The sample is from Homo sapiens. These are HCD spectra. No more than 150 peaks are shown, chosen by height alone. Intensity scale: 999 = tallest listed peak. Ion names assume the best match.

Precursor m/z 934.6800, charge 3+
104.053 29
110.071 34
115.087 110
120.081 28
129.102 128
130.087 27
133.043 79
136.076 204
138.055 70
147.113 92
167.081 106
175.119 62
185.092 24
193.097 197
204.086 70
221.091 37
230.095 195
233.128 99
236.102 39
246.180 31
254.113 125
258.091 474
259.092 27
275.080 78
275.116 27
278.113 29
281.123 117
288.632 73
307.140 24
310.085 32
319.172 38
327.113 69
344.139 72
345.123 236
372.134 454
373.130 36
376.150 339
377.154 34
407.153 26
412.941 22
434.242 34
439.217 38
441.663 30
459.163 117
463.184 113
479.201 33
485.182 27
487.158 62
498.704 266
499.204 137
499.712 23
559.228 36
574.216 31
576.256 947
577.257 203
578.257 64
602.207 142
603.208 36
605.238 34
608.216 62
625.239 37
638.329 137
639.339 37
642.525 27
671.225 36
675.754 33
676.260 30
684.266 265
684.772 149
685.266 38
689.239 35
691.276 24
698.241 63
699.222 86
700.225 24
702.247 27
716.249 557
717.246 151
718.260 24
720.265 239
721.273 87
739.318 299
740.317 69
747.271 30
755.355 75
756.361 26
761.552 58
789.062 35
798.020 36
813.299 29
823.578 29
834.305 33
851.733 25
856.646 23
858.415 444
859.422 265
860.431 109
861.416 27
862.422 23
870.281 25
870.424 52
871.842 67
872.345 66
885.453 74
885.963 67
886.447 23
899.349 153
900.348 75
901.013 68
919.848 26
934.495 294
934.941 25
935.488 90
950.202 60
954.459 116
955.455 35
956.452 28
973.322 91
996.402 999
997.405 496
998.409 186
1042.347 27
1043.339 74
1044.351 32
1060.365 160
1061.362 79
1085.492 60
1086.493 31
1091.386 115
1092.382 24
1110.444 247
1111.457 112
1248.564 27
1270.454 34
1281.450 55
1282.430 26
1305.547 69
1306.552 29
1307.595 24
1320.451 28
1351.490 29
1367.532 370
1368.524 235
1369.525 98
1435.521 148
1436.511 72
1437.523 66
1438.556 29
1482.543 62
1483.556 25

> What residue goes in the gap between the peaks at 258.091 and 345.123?
Between the peaks lies a gap of 87.032, matching serine (S), for which the residue mass is 87.032.

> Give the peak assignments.
| m/z | ion |
|---|---|
| 175.119 | y1 |
| 319.172 | y3 |
| 479.201 | y4 |
| 576.256 | y5 |
| 288.632 | y5++ |
| 739.318 | y6 |
| 899.349 | y7 |
| 996.402 | y8 |
| 498.704 | y8++ |
| 1110.444 | y9 |
| 1367.532 | y11 |
| 684.266 | y11++ |
| 1482.543 | y12 |
| 871.842 | y14++ |
| 258.091 | b2 |
| 345.123 | b3 |
| 602.207 | b5 |
| 716.249 | b6 |
| 813.299 | b7 |
| 973.322 | b8 |
| 1060.365 | b9 |
| 559.228 | y5-NH3 |
| 441.663 | y7-NH3++ |
| 675.754 | y11-NH3++ |
| 327.113 | b3-H2O |
| 698.241 | b6-H2O |
| 699.222 | b6-NH3 |
| 1042.347 | b9-H2O |
| 1043.339 | b9-NH3 |
| 230.095 | a2 |
| 167.081 | int SP-H2O |
| 185.092 | int SP |
| 275.080 | int C(cam)N |
| 372.134 | int PC(cam)N |
| 376.150 | int PYD |
| 459.163 | int SPC(cam)N |
| 463.184 | int SPYD |
| 487.158 | int DPC(cam)N |
| 605.238 | int PC(cam)SPY |
| 720.265 | int PC(cam)SPYD |
| 747.271 | int PYDPC(cam)N |
| 133.043 | Imm-C(cam) |
| 136.076 | Imm-Y |
| 259.092 | b2 isotope |
| 377.154 | int PYD isotope |
| 499.204 | y8++ isotope |
| 577.257 | y5 isotope |
| 578.257 | y5 2nd isotope |
| 603.208 | b5 isotope |
| 676.260 | y11-NH3++ isotope |
| 684.772 | y11++ isotope |
| 700.225 | b6-NH3 isotope |
| 717.246 | b6 isotope |
| 721.273 | int PC(cam)SPYD isotope |
| 740.317 | y6 isotope |
| 872.345 | y14++ isotope |
| 900.348 | y7 isotope |
| 997.405 | y8 isotope |
| 998.409 | y8 2nd isotope |
| 1044.351 | b9-NH3 isotope |
| 1061.362 | b9 isotope |
| 1111.457 | y9 isotope |
| 1368.524 | y11 isotope |
| 1369.525 | y11 2nd isotope |
| 1483.556 | y12 isotope |

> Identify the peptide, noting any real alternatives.
PC(cam)SPC(cam)NPC(cam)SPYDPC(cam)NPC(cam)YPC(cam)GSR
Chance of being right: 99%

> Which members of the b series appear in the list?
b2, b3, b5, b6, b7, b8 and b9.